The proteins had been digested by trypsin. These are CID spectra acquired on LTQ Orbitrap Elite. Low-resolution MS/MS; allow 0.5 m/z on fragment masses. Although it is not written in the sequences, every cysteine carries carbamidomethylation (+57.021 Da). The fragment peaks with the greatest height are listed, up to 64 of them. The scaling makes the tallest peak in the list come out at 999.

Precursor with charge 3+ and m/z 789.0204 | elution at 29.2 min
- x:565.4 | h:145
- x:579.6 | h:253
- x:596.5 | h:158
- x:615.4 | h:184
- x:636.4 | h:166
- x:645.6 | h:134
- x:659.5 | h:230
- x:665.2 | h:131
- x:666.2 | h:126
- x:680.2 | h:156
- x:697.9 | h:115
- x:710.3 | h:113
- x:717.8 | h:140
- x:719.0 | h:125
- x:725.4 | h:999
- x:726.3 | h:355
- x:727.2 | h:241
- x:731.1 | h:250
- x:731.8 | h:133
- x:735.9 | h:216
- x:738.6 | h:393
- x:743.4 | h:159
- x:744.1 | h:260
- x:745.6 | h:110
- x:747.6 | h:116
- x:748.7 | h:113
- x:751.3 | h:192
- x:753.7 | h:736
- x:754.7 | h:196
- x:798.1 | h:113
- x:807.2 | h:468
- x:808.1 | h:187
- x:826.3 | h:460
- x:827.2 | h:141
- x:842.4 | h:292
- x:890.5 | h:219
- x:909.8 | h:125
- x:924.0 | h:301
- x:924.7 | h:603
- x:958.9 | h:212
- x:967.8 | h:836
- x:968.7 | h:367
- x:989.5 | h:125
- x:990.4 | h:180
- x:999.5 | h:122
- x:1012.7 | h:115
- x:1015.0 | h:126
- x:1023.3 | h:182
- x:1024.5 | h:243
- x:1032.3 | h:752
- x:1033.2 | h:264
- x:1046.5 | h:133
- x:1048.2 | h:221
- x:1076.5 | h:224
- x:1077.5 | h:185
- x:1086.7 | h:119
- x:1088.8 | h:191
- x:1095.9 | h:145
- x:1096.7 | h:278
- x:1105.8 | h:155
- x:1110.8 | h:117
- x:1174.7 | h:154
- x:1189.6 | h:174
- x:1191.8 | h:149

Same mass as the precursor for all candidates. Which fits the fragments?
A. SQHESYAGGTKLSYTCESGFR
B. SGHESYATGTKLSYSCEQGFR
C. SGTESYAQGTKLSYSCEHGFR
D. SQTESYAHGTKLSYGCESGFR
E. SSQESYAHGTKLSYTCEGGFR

It is E, SSQESYAHGTKLSYTCEGGFR. b and y ions that find a matching peak: 2 for A, 6 for B, 3 for C, 3 for D and 19 for E.

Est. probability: 0.99
Matched peaks: 565.4: y(5) | 645.6: b(12)²⁺ or y(17)³⁺ | 659.5: y(11)²⁺ | 725.4: y(6) | 726.3: y(6) 13C | 738.6: y(13)²⁺ | 807.2: y(14)²⁺ | 826.3: y(7) | 827.2: y(7) 13C | 842.4: y(15)²⁺ | 890.5: b(8) | 924.0: y(16)²⁺ | 967.8: y(17)²⁺ | 989.5: y(8) | 1032.3: y(18)²⁺ | 1076.5: y(9) | 1077.5: y(9) 13C | 1189.6: y(10)